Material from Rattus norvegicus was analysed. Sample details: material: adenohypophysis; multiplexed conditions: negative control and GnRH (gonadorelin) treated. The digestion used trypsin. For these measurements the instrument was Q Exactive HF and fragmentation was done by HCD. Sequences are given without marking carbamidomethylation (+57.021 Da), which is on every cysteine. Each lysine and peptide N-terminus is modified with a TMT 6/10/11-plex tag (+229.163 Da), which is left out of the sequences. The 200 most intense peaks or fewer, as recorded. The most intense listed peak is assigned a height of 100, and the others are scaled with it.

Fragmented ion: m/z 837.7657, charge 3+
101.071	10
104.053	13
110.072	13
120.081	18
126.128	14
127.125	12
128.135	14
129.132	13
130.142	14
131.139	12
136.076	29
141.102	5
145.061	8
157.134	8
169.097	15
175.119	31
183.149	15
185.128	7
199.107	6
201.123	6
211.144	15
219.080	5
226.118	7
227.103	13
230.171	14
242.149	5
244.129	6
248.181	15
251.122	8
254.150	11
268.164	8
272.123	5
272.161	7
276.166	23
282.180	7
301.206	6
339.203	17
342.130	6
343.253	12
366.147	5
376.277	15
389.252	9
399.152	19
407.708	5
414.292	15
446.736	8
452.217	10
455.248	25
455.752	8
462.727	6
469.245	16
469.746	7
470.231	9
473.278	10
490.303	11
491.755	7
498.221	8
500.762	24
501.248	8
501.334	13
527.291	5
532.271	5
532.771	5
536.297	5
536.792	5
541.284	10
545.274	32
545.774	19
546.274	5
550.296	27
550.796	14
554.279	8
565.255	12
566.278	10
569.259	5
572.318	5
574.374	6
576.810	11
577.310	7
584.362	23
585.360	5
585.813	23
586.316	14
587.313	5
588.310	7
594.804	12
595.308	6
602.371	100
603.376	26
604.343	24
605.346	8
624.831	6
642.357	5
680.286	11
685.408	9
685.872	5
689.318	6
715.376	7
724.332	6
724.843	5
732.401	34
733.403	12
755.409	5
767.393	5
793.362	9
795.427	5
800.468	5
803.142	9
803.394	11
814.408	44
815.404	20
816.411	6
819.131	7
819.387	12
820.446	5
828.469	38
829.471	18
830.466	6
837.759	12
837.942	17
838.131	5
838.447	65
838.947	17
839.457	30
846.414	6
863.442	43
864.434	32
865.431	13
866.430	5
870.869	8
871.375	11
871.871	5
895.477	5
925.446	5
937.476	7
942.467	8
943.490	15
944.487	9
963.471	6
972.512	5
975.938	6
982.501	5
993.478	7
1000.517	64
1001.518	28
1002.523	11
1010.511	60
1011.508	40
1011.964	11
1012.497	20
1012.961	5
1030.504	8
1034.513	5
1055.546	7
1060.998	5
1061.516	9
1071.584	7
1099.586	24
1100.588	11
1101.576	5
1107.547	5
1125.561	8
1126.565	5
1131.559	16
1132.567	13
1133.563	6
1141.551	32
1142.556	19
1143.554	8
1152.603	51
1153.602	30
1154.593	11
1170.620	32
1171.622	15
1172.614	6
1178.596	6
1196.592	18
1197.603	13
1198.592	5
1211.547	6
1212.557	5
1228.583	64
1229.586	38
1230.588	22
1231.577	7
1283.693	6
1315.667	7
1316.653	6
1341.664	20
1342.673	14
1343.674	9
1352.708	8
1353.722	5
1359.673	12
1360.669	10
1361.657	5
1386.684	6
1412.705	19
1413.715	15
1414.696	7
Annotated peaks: 101.071 = imm Q, 104.053 = imm M, 120.081 = imm F, 126.128 = reporter ion, 127.125 = reporter ion, 128.135 = reporter ion, 129.132 = reporter ion, 130.142 = reporter ion, 131.139 = reporter ion, 157.134 = internal AL-CO, 175.119 = y1, 185.128 = internal AL, 199.107 = internal TP, 201.123 = internal LS, 219.080 = internal SM, 227.103 = internal PE, 230.171 = tag ion, 254.150 = internal ALS-H2O, 272.123 = internal N(+0.98)GV, 272.161 = internal ALS, 276.166 = y2, 301.206 = b1, 342.130 = internal PEN(+0.98), 366.147 = internal SMF, 389.252 = y3, 399.152 = internal PEN(+0.98)G, 414.292 = b2, 473.278 = y4-NH3, 490.303 = y4, 498.221 = internal PEN(+0.98)GV, 569.259 = internal PEN(+0.98)GVA, 574.374 = a4, 584.362 = b4-H2O, 585.360 = b4-H2O iso1, 602.371 = b4, 603.376 = b4 iso1, 604.343 = y5, 605.346 = y5 iso1, 715.376 = y6-NH3, 732.401 = y6, 733.403 = y6 iso1, 800.468 = a6, 828.469 = b6, 829.471 = b6 iso1, 846.414 = y7-NH3, 863.442 = y7, 943.490 = b7, 944.487 = b7 iso1, 982.501 = b8-H2O, 993.478 = y8-NH3, 1000.517 = b8, 1001.518 = b8 iso1, 1002.523 = b8 iso2, 1010.511 = y8, 1011.508 = y8 iso1, 1071.584 = a9, 1099.586 = b9, 1100.588 = b9 iso1, 1141.551 = y9, 1142.556 = y9 iso1, 1143.554 = y9 iso2, 1152.603 = b10-H2O, 1153.602 = b10-H2O iso1, 1170.620 = b10, 1171.622 = b10 iso1, 1211.547 = y10-NH3, 1212.557 = y10-NH3 iso1, 1228.583 = y10, 1229.586 = y10 iso1, 1230.588 = y10 iso2, 1341.664 = y11, 1342.673 = y11 iso1, 1343.674 = y11 iso2, 1412.705 = y12, 1413.715 = y12 iso1
Assignment: ALSTPEN(+0.98)GVALSMFMQNTLTR
Certainty: 0.98
Modifications: deamidation on N7 | Precursor error: +1.6 ppm | Explained intensity: 51% | Bonds covered: 18 of 20 | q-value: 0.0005 | Protein: Ethylmalonyl-CoA decarboxylase (Echdc1, Q6AYG5) | Organism: Rattus norvegicus | Measured neutral mass: 2510.275 Da